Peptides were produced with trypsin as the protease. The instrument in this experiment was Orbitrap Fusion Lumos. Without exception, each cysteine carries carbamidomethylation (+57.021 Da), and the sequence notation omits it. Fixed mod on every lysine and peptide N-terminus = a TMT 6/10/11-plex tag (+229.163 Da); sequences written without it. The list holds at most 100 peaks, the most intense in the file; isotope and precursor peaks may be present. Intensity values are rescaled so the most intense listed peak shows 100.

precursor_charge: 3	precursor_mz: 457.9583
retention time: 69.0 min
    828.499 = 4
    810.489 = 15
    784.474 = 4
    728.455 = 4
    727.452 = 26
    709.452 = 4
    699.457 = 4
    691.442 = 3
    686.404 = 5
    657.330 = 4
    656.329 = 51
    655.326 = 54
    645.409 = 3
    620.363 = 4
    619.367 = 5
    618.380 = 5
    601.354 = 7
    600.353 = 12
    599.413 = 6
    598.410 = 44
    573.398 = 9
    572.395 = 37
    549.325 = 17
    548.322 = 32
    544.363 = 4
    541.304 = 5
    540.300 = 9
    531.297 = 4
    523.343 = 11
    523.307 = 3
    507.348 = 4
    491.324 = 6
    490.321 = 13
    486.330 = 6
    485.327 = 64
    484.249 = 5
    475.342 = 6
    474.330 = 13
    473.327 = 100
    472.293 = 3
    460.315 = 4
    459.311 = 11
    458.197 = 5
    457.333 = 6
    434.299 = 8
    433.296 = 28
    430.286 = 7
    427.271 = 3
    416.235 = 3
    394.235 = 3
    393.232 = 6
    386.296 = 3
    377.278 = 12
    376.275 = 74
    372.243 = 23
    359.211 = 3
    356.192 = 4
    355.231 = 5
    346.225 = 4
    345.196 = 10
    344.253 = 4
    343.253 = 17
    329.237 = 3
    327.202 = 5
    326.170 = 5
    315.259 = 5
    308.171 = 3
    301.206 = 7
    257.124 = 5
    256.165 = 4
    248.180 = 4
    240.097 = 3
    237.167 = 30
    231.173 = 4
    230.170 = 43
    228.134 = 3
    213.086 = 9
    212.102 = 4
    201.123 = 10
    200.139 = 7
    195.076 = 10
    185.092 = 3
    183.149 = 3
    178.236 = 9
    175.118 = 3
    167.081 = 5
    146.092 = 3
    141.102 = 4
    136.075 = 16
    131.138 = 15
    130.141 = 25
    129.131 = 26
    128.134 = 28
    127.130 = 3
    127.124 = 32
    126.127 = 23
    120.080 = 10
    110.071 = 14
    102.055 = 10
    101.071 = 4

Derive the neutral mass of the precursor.
Neutral mass = 3 × (m/z − 1.00728) = 1370.853 Da.

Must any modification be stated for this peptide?
Negative.

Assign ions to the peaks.
- 102.055: imm. E
- 126.127: reporter
- 127.124: reporter
- 127.130: reporter
- 128.134: reporter
- 129.131: reporter
- 130.141: reporter
- 131.138: reporter
- 230.170: tag ion
- 231.173: tag ion isotope
- 237.167: y2++
- 301.206: b1+
- 372.243: b2+
- 376.275: y1+
- 377.278: y1+ isotope
- 473.327: y2+
- 474.330: y2+ isotope
- 485.327: b3+
- 486.330: b3+ isotope
- 544.363: y3+
- 598.410: b4+
- 599.413: b4+ isotope
- 645.409: y4+
- 699.457: a5+
- 727.452: b5+
- 728.455: b5+ isotope
- 810.489: b6-H2O+
- 828.499: b6+

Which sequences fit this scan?
  AAILETAPK (0.99)

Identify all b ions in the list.
b1, b2, b3, b4, b5 and b6.

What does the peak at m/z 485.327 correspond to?
The ion b3+ gives the peak at m/z 485.327; it corresponds to the first 3 residues (AAI), charge 1+.

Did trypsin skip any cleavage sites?
There are none.